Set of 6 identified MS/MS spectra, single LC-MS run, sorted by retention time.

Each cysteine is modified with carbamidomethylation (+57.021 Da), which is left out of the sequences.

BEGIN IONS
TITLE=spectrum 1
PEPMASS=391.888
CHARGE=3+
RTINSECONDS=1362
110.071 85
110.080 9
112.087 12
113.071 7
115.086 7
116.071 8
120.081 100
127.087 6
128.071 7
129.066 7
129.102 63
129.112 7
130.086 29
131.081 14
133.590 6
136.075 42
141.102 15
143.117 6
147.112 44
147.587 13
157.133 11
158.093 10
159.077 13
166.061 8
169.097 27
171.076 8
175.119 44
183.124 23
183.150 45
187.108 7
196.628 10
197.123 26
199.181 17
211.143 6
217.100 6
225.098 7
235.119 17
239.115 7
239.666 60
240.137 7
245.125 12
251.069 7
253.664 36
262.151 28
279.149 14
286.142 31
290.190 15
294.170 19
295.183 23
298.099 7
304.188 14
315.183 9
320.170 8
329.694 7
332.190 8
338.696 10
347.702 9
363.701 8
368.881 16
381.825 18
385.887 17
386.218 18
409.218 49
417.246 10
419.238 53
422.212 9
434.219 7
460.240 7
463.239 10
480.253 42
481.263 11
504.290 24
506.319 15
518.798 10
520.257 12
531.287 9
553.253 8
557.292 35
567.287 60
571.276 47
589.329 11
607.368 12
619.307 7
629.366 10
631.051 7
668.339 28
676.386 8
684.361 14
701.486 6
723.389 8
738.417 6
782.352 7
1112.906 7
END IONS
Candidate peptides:
- HRVLTSAFSR (99%)
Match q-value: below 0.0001 | Observed mass: 1172.642 Da | Order not shown by the fragments: none
Peak identities:
120.081: immonium F
110.071: immonium H
567.287: y5
409.218: y3
175.119: y1
480.253: y4
253.664: b4 2+
668.339: y6
262.151: y2
197.123: b3 2+
295.183: b5-H2O 2+
294.170: b2
386.218: parent-NH3 3+
385.887: parent-H2O 3+
506.319: b4
131.081: SA-CO internal
304.188: b5 2+
159.077: SA internal
147.587: b2 2+
607.368: b5
245.125: y2-NH3
112.087: immonium R-NH3
158.093: y1-NH3
518.798: y9 2+
338.696: b6-H2O 2+
347.702: b6 2+
676.386: b6-H2O
129.112: immonium R

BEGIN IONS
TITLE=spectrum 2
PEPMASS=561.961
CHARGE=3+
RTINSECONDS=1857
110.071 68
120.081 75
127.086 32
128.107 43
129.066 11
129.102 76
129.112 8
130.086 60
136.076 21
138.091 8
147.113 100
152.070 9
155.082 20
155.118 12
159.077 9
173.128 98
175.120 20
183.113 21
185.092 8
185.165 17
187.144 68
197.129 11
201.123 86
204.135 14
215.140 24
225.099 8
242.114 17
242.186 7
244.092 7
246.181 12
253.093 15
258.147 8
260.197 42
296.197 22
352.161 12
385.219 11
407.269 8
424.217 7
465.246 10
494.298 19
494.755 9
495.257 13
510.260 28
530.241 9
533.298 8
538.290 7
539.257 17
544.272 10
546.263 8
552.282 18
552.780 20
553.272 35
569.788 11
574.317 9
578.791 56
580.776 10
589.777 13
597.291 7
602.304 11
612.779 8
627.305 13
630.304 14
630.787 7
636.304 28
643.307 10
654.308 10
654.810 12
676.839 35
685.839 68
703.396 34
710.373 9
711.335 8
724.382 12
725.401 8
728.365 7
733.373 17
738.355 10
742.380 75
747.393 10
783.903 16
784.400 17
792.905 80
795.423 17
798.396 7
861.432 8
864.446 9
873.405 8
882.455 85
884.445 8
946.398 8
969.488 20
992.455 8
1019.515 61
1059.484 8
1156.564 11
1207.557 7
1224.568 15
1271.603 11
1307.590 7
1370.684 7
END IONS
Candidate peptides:
- VTIVDHHSATESFIK (99%)
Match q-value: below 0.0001 | Observed mass: 1682.861 Da | Order not shown by the fragments: T10-E11
Peak identities:
147.113: y1
173.128: a2
201.123: b2
882.455: y8
792.905: y14 2+
129.102: y1-H2O
742.380: y13 2+
120.081: immonium F
187.144: TI-CO internal
110.071: immonium H
685.839: y12 2+
1019.515: y9
130.086: y1-NH3
578.791: y10 2+
260.197: y2
676.839: y12-H2O 2+
510.260: y9 2+
636.304: y11 2+
215.140: TI internal
296.197: b3-H2O
183.113: b2-H2O
494.298: y4
795.423: y7
784.400: y14-H2O 2+ iso1
733.373: y13-H2O 2+
783.903: y14-H2O 2+
253.093: DH internal
204.135: y3 2+
630.304: b12-H2O 2+
627.305: y11-H2O 2+
495.257: y13 3+
352.161: VDH internal
724.382: y6
197.129: TI-H2O internal
1271.603: y11
1156.564: y10
569.788: y10-H2O 2+
465.246: IVDH internal
864.446: y8-H2O
159.077: SA internal
407.269: y3
225.099: HS internal
242.186: y2-H2O

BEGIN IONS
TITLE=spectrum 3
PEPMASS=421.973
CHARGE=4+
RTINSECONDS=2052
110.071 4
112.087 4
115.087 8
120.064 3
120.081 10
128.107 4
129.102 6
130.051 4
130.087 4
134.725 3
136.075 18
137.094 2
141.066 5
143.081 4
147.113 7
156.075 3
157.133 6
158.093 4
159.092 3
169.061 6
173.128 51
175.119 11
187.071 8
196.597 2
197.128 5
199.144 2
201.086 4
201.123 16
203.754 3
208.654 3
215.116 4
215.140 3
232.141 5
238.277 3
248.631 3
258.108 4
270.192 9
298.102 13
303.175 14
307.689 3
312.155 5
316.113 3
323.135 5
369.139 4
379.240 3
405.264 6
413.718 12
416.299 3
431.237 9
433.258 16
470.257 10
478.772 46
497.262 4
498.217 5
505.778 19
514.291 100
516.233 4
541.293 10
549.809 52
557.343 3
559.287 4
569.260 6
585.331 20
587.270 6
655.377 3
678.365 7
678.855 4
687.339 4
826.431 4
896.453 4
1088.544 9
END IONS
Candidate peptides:
- SLEGEAAALRQQQAGR (99%)
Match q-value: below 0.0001 | Observed mass: 1683.863 Da | Order not shown by the fragments: S1-L2, G4-E5, L9-Q11
Peak identities:
514.291: y9 2+
549.809: y10 2+
173.128: a2
478.772: y8 2+
585.331: y11 2+
505.778: y9-NH3 2+
201.123: b2
303.175: y3
298.102: EGE-H2O internal
413.718: y7-NH3 2+
175.119: y1
470.257: y8-NH3 2+
541.293: y10-NH3 2+
270.192: LR internal
431.237: y4
187.071: EG internal
115.087: AA-CO internal
678.365: y13 2+
569.260: b6-H2O
169.061: EG-H2O internal
587.270: b6
232.141: y2
312.155: b3-H2O
498.217: b5-H2O
158.093: y1-NH3
143.081: AA internal
516.233: b5
215.116: y2-NH3
258.108: GEA internal
826.431: y7-NH3
112.087: immonium R-NH3
559.287: y5
201.086: EA internal
316.113: EGE internal

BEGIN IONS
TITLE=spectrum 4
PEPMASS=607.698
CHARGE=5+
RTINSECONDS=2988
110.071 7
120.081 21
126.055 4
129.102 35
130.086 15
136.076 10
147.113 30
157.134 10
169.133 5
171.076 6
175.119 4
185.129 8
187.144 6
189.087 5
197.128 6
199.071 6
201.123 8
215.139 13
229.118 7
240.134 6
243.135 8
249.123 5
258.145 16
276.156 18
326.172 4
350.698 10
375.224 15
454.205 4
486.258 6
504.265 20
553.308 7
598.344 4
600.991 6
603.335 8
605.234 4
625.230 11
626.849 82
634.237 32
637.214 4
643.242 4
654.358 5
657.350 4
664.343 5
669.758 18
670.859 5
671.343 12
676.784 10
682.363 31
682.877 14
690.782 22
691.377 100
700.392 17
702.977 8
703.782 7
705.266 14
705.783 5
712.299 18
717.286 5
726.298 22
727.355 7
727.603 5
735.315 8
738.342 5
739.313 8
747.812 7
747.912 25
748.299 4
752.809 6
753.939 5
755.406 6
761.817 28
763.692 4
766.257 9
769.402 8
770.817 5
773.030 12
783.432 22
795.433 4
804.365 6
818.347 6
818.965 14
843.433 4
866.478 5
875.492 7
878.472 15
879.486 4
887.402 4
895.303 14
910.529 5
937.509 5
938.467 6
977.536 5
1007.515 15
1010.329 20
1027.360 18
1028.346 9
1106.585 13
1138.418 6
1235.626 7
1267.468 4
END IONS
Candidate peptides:
- ESGDHEEEDKEIAALEGERPLPVEVEK (90%)
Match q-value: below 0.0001 | From protein: Hepatoma-derived growth factor (Hdgf, P51859) | Protein's organism: Mus musculus | Observed mass: 3033.454 Da | Order not shown by the fragments: E1-D9, K10-E11, I12-A13, E18-R19, P20-L21
Peak identities:
691.377: y12 2+
626.849: y11 2+
129.102: y1-H2O
634.237: b11-H2O 2+
682.363: y12-H2O 2+
147.113: y1
761.817: b14-H2O 2+
747.912: y13 2+
726.298: b13-H2O 2+
690.782: b12-H2O 2+
783.432: y14 2+
504.265: y4
1010.329: b9-H2O
276.156: y2
700.392: y6
258.145: y2-H2O
375.224: y3
130.086: y1-NH3
895.303: b8-H2O
215.139: EI-CO internal
157.134: IA-CO internal
350.698: y6 2+
766.257: b7-H2O
1028.346: b9
603.335: y5
185.129: IA internal
735.315: b13 2+
201.123: VE-CO internal
243.135: EI internal
875.492: y16 2+
110.071: immonium H
229.118: VE internal
197.128: PV internal
818.347: b15-H2O 2+
486.258: y4-H2O
199.071: b2-H2O
1138.418: b10-H2O
910.529: y8
866.478: y16-H2O 2+
770.817: b14 2+
189.087: a2
169.133: PV-CO internal
887.402: b24 3+
637.214: b6-H2O
326.172: PVE internal
643.242: b11 2+
598.344: y10 2+
1267.468: b11-H2O

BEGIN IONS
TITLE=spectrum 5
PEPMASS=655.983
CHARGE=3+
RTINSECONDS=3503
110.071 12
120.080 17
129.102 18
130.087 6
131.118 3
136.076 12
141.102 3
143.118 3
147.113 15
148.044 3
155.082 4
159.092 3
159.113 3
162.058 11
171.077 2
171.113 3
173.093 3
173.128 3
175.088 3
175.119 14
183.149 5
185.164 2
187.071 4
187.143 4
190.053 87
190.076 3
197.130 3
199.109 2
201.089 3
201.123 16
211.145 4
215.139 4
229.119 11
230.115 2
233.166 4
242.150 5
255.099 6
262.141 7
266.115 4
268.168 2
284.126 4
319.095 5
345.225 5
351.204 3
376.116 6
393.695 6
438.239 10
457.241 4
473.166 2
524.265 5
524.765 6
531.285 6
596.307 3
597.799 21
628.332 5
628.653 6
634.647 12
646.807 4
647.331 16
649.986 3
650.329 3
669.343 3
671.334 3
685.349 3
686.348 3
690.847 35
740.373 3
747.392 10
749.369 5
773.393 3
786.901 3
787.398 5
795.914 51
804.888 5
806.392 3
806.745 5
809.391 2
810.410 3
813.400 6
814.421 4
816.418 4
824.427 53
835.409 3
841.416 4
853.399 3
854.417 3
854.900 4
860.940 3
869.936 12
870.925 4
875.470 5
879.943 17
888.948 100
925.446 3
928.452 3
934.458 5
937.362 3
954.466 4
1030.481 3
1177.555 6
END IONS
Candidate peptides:
- (+42.01)-M(+15.99)EGPLSVFGDRSTGEAVR (99%)
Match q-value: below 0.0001 | From protein: T-complex protein 1 subunit alpha (Tcp1, P11983) | Protein's organism: Mus musculus | Observed mass: 1964.927 Da | Order not shown by the fragments: G9-D10, R11-T13, G14-E15, A16-V17
Peak identities:
888.948: y17 2+
190.053: b1
824.427: y16 2+
795.914: y15 2+
690.847: y13 2+
597.799: y11 2+
879.943: y17-H2O 2+
120.080: immonium F
201.123: LS internal
647.331: y12 2+
175.119: y1
634.647: parent-CH4SO 3+
162.058: a1
438.239: y8 2+
747.392: y14 2+
531.285: y5
255.099: b2-CH4SO
376.116: b3
524.765: y10 2+ iso1
1177.555: y11-NH3
524.265: y10 2+
345.225: y3
183.149: PL-CO internal
319.095: b2
787.398: y15-NH3 2+
875.470: y8
284.126: EGP internal
211.145: PL internal
457.241: y4-NH3
266.115: EGP-H2O internal
187.071: EG internal
155.082: GP internal
173.128: LS-CO internal
143.118: AV-CO internal
1030.481: y10-NH3
649.986: parent-H2O 3+
173.093: EA-CO internal
171.113: AV internal
201.089: EA internal
473.166: b4
268.168: GPL internal

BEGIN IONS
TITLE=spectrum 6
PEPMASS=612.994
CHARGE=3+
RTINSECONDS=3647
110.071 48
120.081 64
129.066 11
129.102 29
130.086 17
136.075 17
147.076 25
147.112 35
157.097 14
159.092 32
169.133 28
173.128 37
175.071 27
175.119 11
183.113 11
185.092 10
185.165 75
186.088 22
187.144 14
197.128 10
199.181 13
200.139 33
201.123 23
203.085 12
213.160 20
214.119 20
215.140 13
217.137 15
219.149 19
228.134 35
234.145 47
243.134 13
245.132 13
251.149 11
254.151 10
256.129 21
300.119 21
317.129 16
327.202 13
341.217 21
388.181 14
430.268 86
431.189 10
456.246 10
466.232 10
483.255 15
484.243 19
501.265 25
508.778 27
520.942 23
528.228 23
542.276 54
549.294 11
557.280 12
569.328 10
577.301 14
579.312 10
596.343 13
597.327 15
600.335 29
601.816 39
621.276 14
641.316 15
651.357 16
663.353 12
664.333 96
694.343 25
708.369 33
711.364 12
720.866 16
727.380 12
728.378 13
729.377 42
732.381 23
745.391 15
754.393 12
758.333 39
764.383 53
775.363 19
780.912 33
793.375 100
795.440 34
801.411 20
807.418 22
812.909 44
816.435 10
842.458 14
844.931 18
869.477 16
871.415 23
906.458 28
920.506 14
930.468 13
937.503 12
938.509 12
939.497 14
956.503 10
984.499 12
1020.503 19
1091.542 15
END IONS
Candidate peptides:
- VLPSDLDLLLHM(+15.99)NNAR (99%)
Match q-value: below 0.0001 | Observed mass: 1835.960 Da | Order not shown by the fragments: V1-L2, L6-D7, M12-A15
Peak identities:
185.165: a2
542.276: y14 3+
764.383: y13 2+
110.071: immonium H
812.909: y14 2+
758.333: y6
780.912: y14-CH4SO 2+
732.381: y13-CH4SO 2+
871.415: y7
807.418: y7-CH4SO
213.160: b2
484.243: y8-NH3 2+
720.866: y12 2+
920.506: y8-CH4SO
621.276: y5
984.499: y8
663.353: y11 2+
557.280: y5-CH4SO
549.294: y9 2+
175.119: y1

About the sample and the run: The study covers Homo sapiens and Mus musculus. The proteins were cleaved with trypsin. The data were collected using HCD fragmentation.